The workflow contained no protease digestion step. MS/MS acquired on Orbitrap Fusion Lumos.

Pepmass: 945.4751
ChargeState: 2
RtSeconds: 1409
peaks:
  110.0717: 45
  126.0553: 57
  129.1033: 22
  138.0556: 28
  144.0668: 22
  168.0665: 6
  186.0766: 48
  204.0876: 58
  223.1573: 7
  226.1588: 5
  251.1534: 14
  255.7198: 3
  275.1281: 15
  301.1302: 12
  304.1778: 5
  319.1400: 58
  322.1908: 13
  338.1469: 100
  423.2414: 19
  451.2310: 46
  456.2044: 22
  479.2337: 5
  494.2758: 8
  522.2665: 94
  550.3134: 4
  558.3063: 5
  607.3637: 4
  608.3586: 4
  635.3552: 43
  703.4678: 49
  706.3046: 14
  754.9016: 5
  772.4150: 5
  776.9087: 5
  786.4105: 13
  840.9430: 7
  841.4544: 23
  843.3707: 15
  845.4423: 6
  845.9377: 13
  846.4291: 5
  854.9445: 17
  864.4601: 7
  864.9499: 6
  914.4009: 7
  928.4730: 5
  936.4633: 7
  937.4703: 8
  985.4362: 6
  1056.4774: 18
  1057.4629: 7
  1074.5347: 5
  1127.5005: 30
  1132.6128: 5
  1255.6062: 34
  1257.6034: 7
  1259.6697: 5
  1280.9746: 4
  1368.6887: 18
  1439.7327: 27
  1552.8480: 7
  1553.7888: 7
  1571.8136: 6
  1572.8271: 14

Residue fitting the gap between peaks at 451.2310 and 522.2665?
Delta = 71.0355; match: alanine (A) (residue mass 71.0371).

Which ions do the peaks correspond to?
- y2, 319.1400
- y3, 456.2044
- y5, 706.3046
- y6, 843.3707
- y7, 914.4009
- y8, 985.4362
- y9, 1056.4774
- y10, 1127.5005
- y11, 1255.6062
- y12, 1368.6887
- y13, 1439.7327
- y14++, 776.9087
- y15++, 845.4423
- b3, 338.1469
- b4, 451.2310
- b5, 522.2665
- b6, 635.3552
- b15, 1571.8136
- b15++, 786.4105
- b16++, 854.9445
- y2-H2O, 301.1302
- b15-H2O, 1553.7888
- b16-H2O++, 845.9377
- b16-NH3++, 846.4291
- a5, 494.2758
- a6, 607.3637
- parent-H2O++, 936.4633
- int. HL-CO, 223.1573
- int. HL, 251.1534
- int. HH, 275.1281
- int. HLA, 322.1908
- imm. H, 110.0717

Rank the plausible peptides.
AEHLAIKAAAAHSYHHY
Conf.: very high

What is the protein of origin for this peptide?
Cuticle protein 65-like (LOC103514026, A0A1S3DAU1), residues 192 to 208.

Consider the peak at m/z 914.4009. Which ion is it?
The peak at m/z 914.4009 is y7: the last 7 residues (AHSYHHY), charge 1+.

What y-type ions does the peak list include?
y2, y3, y5, y6, y7, y8, y9, y10, y11, y12, y13, y14 and y15.